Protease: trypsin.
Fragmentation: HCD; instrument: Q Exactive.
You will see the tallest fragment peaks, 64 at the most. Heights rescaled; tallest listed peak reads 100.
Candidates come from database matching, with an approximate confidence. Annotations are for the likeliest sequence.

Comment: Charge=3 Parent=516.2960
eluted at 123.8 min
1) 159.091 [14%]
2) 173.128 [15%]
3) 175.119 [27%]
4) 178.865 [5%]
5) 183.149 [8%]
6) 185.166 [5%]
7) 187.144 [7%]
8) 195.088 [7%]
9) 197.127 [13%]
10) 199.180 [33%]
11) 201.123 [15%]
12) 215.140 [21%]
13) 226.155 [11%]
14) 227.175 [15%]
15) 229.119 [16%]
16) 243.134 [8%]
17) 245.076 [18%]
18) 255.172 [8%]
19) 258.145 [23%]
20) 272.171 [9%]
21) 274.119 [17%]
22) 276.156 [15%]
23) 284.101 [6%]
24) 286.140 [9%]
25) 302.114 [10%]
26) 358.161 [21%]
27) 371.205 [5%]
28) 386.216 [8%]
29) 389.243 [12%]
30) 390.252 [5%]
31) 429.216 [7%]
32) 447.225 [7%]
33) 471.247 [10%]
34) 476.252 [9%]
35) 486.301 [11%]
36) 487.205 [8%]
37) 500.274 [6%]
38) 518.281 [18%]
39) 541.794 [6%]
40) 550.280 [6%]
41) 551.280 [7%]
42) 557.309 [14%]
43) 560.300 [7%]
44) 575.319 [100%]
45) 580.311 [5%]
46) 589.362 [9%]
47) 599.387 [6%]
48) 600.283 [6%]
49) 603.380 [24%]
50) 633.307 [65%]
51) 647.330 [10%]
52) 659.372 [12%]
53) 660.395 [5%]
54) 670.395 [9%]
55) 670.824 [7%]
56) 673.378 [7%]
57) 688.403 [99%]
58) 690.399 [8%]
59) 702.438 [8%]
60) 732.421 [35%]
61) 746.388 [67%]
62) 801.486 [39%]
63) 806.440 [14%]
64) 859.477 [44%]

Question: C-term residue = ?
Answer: Lysine, written K.

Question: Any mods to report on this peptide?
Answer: No reportable modification.

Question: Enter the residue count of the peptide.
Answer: The peptide is 13 residues long.

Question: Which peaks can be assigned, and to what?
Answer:
276.16,y2+ +EK
389.24,y3+ +I
518.28,y4+ +E
633.31,y5+ +D
746.39,y6+ +L
859.48,y7+ +L
226.16,b2+ +KP
476.25,b4+ +YS
575.32,b5+ +V
688.40,b6+ +I
801.49,b7+ +L
258.15,y2-H2O+
500.27,y4-H2O+
371.21,b3-H2O+
557.31,b5-H2O+
670.40,b6-H2O+
199.18,IL-CO internal
201.12,LD-CO internal
215.14,EI-CO internal
227.18,IL internal
229.12,LD internal
243.13,EI internal
245.08,DE internal
358.16,LDE internal
447.23,PYSV internal
471.25,LLDE internal
487.21,DEIE internal

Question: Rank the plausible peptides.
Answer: KPYSVILLDEIEK - 0.99

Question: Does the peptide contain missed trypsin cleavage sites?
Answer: None.

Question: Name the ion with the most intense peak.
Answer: The signal at m/z 575.319 corresponds to b5+, namely the first 5 residues (KPYSV), charge 1+.

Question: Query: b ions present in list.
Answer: b2, b4, b5, b6 and b7.

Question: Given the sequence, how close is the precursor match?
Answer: Taking 516.2957 as the calculated m/z, the error equals +0.5 ppm.